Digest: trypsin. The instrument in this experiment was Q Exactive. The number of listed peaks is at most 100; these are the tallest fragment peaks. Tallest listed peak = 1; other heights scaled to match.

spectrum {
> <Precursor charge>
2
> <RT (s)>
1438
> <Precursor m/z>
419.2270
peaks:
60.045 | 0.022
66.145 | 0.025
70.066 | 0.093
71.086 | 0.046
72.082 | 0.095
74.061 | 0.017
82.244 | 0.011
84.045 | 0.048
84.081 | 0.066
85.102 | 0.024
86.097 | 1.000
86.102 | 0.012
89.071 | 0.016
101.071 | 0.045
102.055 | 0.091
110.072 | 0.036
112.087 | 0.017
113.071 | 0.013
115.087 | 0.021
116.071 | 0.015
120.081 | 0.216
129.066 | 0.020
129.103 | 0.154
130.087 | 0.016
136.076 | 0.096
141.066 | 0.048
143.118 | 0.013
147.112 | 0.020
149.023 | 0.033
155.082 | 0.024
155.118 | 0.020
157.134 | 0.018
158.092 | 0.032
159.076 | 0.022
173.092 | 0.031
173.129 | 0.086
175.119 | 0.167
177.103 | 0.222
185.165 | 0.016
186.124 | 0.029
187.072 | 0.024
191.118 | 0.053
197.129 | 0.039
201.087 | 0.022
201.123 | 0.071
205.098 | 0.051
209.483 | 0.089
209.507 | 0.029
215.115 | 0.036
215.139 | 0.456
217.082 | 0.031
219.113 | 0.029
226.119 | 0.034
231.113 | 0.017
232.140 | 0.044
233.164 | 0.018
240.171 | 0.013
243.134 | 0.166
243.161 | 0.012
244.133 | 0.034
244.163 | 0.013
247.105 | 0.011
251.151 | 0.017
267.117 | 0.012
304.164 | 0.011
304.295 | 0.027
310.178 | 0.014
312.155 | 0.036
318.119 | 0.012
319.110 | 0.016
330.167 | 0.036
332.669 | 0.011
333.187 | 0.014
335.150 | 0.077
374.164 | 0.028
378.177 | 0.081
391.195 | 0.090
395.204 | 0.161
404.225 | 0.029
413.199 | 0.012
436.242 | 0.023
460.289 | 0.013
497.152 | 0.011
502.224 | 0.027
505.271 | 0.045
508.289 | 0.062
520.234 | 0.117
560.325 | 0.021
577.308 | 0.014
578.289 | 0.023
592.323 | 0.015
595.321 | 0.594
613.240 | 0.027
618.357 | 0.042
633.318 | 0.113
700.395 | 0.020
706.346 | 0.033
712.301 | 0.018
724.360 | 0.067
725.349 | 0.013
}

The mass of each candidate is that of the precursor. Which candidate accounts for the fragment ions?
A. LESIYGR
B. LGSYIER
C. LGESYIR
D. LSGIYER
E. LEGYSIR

A fits best.

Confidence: 99%
Fragment annotation: Imm-S 60.045, Imm-E-H2O 84.045, Imm-L/I 86.097, Imm-E 102.055, Imm-R-NH3 112.087, Imm-Y 136.076, y1-NH3 158.092, SI-CO internal 173.129, y1 175.119, SI internal 201.123, y2-NH3 215.115, a2 215.139, ES internal 217.082, y2 232.140, b2 243.134, b3-H2O 312.155, b3 330.167, y3-NH3 378.177, y3 395.204, y4 508.289, y5-H2O 577.308, y5-NH3 578.289, y5 595.321, y6-H2O 706.346, y6 724.360